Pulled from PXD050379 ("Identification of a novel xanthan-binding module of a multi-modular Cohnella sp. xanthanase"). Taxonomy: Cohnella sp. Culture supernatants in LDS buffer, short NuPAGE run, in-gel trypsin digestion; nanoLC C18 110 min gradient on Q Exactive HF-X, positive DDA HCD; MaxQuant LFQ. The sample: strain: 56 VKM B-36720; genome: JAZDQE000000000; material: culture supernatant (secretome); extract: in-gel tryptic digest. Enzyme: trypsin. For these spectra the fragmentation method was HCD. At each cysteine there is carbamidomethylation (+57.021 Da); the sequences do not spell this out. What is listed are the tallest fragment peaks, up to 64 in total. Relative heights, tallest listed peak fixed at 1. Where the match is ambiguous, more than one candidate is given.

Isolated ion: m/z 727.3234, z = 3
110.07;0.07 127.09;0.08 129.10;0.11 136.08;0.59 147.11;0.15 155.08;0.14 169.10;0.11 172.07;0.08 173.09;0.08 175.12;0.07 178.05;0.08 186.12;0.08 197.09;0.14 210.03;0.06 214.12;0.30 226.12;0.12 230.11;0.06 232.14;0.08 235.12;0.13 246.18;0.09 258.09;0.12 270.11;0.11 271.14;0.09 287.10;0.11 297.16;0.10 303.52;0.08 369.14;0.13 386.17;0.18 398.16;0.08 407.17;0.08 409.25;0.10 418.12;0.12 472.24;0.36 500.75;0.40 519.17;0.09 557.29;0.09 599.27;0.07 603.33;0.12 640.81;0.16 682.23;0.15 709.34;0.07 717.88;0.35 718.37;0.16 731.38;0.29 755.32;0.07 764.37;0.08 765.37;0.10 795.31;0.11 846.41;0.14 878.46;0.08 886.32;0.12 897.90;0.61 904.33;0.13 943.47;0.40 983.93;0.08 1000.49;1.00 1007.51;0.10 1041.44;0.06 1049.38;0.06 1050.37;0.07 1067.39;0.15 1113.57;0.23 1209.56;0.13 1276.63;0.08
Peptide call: VNGDPCCTYIGPDGAGHYVK (99%)
PTMs: only the fixed ones | Calculated mass: 2178.9463 Da | Error: +1.0 ppm | Matched intensity: 73% | Cleavages seen: 13 of 19 | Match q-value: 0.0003 | Observed mass: 2178.948 Da
Interpreted peaks:
147.11	y(1) +K
246.18	y(2) +V
409.25	y(3) +Y
603.33	y(5) +GH
731.38	y(7) +GA
846.41	y(8) +D
943.47	y(9) +P
472.24	y(9)++
1000.49	y(10) +G
500.75	y(10)++
1113.57	y(11) +I
557.29	y(11)++
1276.63	y(12) +Y
897.90	y(16)++
983.93	y(18)++ +GD
214.12	b(2) +VN
271.14	b(3) +G
386.17	b(4) +D
904.33	b(8)
1067.39	b(9) +Y
129.10	y(1)-H2O
197.09	b(2)-NH3
369.14	b(4)-NH3
886.32	b(8)-H2O
1049.38	b(9)-H2O
1050.37	b(9)-NH3
186.12	a(2)
127.09	int. GP-CO
155.08	int. GP
172.07	int. NG
258.09	int. PC
270.11	int. GDP
287.10	int. NGD
418.12	int. PCC
519.17	int. PCCT
682.23	int. PCCTY
110.07	immonium H
136.08	immonium Y